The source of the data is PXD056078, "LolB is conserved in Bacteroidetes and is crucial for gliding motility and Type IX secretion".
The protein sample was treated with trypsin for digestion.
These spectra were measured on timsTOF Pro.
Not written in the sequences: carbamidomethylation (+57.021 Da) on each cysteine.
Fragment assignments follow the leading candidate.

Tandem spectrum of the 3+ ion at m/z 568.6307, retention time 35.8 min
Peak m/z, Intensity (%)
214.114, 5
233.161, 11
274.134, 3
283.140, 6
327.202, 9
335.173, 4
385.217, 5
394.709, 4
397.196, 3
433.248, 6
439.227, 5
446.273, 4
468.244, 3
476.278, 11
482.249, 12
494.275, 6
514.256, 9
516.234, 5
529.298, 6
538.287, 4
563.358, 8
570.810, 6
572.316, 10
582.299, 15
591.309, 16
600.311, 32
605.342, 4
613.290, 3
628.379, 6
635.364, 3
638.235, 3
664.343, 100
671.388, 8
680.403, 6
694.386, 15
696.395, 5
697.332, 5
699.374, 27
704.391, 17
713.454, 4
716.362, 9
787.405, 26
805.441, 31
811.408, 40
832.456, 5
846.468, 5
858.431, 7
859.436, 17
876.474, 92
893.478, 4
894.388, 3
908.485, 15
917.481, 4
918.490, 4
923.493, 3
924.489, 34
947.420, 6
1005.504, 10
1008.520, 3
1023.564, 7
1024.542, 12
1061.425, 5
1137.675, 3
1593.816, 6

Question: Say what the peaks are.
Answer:
ion	m/z
y4	514.256
y6	716.362
y7	787.405
y8	858.431
y9	1005.504
b3	385.217
b5	600.311
b6	699.374
b8	917.481
b5-H2O	582.299
a5	572.316
b8 isotope	918.490

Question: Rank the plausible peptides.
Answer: REVQSVFAATTFGYK 99%
Apparently also in the isolation window: LFATLDTTVR, charge 2, m/z 568.82; its peaks: y4 476.278, y5 591.309, y6 704.391, y7 805.441, y8 876.474